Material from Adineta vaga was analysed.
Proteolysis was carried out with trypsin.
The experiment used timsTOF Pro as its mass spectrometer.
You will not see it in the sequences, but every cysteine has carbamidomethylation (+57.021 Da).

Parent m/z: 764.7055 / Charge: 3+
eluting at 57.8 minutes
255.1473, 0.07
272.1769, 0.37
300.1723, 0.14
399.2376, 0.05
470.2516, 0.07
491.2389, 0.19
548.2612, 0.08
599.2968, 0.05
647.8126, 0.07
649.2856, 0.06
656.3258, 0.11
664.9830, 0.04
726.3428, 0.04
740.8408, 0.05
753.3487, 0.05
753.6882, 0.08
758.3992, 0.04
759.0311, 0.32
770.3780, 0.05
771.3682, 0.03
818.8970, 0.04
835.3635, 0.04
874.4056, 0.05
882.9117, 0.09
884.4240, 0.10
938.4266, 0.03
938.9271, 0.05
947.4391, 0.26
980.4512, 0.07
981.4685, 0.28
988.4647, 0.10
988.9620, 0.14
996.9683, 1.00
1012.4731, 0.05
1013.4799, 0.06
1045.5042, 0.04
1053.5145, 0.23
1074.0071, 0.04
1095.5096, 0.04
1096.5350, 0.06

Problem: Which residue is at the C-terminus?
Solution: It is lysine (K).

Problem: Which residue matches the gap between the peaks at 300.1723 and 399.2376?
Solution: The spacing comes out at 99.0653. That corresponds to valine (V), residue mass 99.0684.

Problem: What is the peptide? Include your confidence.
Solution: {"WIVEERPDATNPNNWHWK": "secure, 99%"}

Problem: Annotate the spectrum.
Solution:
272.18  a2
300.17  b2
399.24  b3
470.25  y3
491.24  y7(2+)
548.26  y8(2+)
599.30  b10(2+)
647.81  b11-17(2+)
649.29  internal-PNNWH
656.33  y4
664.98  y16(3+)
753.35  y5-17
759.03  precursor-17(3+)
770.38  y5
818.90  b14(2+)
835.36  internal-PNNWHW
874.41  y14-17(2+)
882.91  y14(2+)
884.42  y6
938.43  y15-18(2+)
938.93  y15-17(2+)
947.44  y15(2+)
980.45  b16(2+)
981.47  y7
988.46  y16-17(2+)
988.96  y16-17(2+)+i
996.97  y16(2+)
1053.51  y17(2+)
1095.51  y8
1096.54  b9